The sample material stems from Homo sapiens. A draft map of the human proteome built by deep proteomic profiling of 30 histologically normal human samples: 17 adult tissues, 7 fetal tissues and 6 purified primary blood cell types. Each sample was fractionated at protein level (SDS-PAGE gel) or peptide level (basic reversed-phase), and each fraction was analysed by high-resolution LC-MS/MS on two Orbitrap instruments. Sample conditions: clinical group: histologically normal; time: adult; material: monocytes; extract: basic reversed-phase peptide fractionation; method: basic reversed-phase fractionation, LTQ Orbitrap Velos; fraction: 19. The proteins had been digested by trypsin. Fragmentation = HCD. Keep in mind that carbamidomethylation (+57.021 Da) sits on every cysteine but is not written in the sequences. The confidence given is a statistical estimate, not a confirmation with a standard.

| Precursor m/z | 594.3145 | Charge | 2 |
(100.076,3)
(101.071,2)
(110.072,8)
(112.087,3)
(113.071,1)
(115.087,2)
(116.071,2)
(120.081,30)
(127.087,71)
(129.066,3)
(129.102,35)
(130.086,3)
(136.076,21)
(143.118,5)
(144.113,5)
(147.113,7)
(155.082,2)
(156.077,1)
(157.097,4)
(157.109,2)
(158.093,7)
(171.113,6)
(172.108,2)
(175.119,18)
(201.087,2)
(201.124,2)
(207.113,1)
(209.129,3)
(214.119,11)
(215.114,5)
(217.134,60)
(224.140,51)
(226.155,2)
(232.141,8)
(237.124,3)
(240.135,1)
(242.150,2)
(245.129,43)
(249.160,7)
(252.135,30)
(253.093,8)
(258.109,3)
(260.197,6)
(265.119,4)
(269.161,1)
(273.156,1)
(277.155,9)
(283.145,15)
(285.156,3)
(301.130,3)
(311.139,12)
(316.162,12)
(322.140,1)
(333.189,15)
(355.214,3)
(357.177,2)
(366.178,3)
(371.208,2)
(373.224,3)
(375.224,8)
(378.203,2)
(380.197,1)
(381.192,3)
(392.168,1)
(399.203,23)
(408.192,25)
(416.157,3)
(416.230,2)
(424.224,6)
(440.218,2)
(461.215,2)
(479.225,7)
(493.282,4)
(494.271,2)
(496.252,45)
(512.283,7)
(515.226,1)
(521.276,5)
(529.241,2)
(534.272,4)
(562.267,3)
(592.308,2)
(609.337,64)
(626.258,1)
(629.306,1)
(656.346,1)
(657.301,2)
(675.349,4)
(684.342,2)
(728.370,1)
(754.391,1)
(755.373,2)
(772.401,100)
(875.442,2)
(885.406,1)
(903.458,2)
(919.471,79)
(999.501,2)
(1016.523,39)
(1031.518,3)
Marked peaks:
immonium R-NH3: 112.087
immonium F: 120.081
immonium Y: 136.076
a1: 144.113
y1-H2O: 157.109
y1-NH3: 158.093
b1: 172.108
y1: 175.119
y2-NH3: 215.114
internal-PF-CO: 217.134
y2: 232.141
internal-YT-CO: 237.124
internal-PF: 245.129
internal-YL-CO: 249.160
b2-NH3: 252.135
internal-YT: 265.119
b2: 269.161
internal-YL: 277.155
internal-FY-CO: 283.145
internal-FY: 311.139
y3-NH3: 316.162
internal-YTG: 322.140
y3: 333.189
internal-LYT: 378.203
b3-NH3: 399.203
internal-PFY: 408.192
b3: 416.230
internal-FYL: 424.224
internal-YLY: 440.218
y4-NH3: 479.225
y4: 496.252
internal-PFYL: 521.276
b4-NH3: 562.267
y5-NH3: 592.308
y5: 609.337
b5-NH3: 675.349
internal-PFYLY: 684.342
y6-H2O: 754.391
y6-NH3: 755.373
y6: 772.401
y7: 919.471
y8-NH3: 999.501
y8: 1016.523
Ranked matches: {"[Carbamyl]-KPFYLYTGR": 0.99}
Elemental formula: C57H82N14O14 | Precursor error: +0.8 ppm | Cleavages seen: 8 of 8 | Taxon: Homo sapiens